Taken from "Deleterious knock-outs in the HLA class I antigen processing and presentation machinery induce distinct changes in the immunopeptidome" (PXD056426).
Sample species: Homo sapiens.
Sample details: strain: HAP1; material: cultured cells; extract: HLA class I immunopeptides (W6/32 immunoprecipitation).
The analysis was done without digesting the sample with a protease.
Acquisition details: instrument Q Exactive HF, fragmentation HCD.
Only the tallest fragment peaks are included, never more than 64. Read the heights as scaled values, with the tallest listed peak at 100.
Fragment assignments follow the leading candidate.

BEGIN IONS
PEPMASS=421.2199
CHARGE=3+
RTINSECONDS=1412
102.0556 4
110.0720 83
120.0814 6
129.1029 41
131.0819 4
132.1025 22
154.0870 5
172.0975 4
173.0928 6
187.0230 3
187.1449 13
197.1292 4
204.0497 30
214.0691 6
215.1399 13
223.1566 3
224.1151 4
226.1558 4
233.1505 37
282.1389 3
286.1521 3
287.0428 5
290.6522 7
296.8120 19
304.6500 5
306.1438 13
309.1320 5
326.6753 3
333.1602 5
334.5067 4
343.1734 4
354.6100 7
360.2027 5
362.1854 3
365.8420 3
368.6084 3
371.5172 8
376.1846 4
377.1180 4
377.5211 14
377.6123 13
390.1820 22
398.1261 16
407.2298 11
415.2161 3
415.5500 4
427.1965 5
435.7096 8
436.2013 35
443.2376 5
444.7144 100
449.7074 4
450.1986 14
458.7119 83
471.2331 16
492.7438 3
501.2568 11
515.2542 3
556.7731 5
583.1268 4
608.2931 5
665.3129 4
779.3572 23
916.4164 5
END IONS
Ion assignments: immonium E at 102.0556 | immonium H at 110.0720 | y1 at 132.1025 | y2-18 at 215.1399 | y2 at 233.1505 | b2 at 286.1521 | b5(2+) at 304.6500 | int. HGN at 309.1320 | b6(2+) at 333.1602 | b3 at 343.1734 | b7(2+) at 390.1820 | precursor-18(3+) at 415.2161 | precursor-18(3+) M+1 at 415.5500 | a4 at 443.2376 | b8-18(2+) at 449.7074 | b8-17(2+) at 450.1986 | b8(2+) at 458.7119 | b4 at 471.2331 | b9(2+) at 515.2542 | b10-18(2+) at 556.7731 | b5 at 608.2931 | b6 at 665.3129 | b7 at 779.3572 | b8 at 916.4164
Peptide matches:
1. REGQHGNHITL (high)
PTMs: none
Formula: C52H84N20O17
Calculated mass: 1260.6323 Da
Explained intensity: 46%
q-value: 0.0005
Neutral mass: 1260.638 Da
Order not shown by the fragments: R1-E2